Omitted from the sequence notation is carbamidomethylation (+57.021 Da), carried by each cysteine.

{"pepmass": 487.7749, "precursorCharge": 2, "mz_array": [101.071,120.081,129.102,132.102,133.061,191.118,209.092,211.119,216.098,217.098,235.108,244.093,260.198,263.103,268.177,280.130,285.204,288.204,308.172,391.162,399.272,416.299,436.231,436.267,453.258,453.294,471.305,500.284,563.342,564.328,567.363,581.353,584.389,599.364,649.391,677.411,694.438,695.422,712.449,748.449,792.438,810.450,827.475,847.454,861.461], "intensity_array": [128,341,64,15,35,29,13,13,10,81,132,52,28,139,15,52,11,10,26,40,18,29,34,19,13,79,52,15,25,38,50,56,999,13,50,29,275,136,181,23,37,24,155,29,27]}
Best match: FDQPARKL
Probability: 0.99
Next best: nothing close
Molecular formula: C44H71N13O12
Monoisotopic mass: 973.5345 Da
Precursor error: +0.8 ppm
Share of listed intensity explained: 71%
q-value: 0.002
Source protein: Large ribosomal subunit protein eL13 (rpl-13, P91128)
Measured neutral mass: 973.535 Da
Ions assigned: 101.071 [imm(Q)], 120.081 [imm(F)], 132.102 [y1+], 216.098 [int(DQ-CO)], 235.108 [a2+], 244.093 [int(DQ)], 260.198 [y2+], 263.103 [b2+], 285.204 [int(RK)], 391.162 [b3+], 399.272 [y3-NH3+], 416.299 [y3+], 453.258 [int(QPAR)], 453.294 [int(PARK)], 567.363 [y5-NH3+], 584.389 [y5+], 695.422 [y6-NH3+], 712.449 [y6+], 810.450 [y7-NH3+], 827.475 [y7+]

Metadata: Biological source: Caenorhabditis elegans. Sample details: strain: syp-4::ha(ie29); gfp::cosa-1(meIs8); genotype: HA-tagged SYP-4, GFP-tagged COSA-1; material: meiotic nuclei from germline; time: young adult (48 hours after L1); medium: peptone-enriched nematode growth medium with E. coli OP50; treatment: bait: anti-HA antibody (SYP-4::HA); extract: anti-HA immunoprecipitation, in-gel digestion. Proteins were subjected to digestion with chymotrypsin.